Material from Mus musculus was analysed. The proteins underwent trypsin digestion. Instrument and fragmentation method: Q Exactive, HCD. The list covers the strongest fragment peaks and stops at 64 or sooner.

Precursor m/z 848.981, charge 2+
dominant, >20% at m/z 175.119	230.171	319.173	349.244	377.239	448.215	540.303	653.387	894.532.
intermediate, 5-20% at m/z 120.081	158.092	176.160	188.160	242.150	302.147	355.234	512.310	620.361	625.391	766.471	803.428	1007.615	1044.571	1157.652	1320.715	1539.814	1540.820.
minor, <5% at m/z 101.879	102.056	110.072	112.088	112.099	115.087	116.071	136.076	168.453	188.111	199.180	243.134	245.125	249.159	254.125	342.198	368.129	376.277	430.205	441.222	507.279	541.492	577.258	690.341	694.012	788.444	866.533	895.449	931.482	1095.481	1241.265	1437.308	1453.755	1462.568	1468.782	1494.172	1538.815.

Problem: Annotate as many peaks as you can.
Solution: 102.056 [imm E] | 112.088 [imm R-NH3] | 120.081 [imm F] | 136.076 [imm Y] | 158.092 [y1-NH3] | 175.119 [y1] | 230.171 [intact tag] | 242.150 [IQ internal] | 243.134 [LE internal] | 245.125 [y2-NH3] | 302.147 [y3-NH3] | 319.173 [y3] | 349.244 [a1] | 355.234 [IIQ internal] | 377.239 [b1] | 430.205 [y4-H2O] | 448.215 [y4] | 512.310 [a2] | 540.303 [b2] | 577.258 [y5] | 625.391 [a3] | 653.387 [b3] | 690.341 [y6] | 766.471 [b4] | 803.428 [y7] | 866.533 [a5] | 894.532 [b5] | 931.482 [y8] | 1007.615 [b6] | 1044.571 [y9] | 1157.652 [y10] | 1320.715 [y11]

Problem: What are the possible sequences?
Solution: (tmt)-FYIIQLLEEGSR [high]

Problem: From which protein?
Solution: Protein mono-ADP-ribosyltransferase PARP3 (Parp3, Q3ULW8), residues 80 to 91.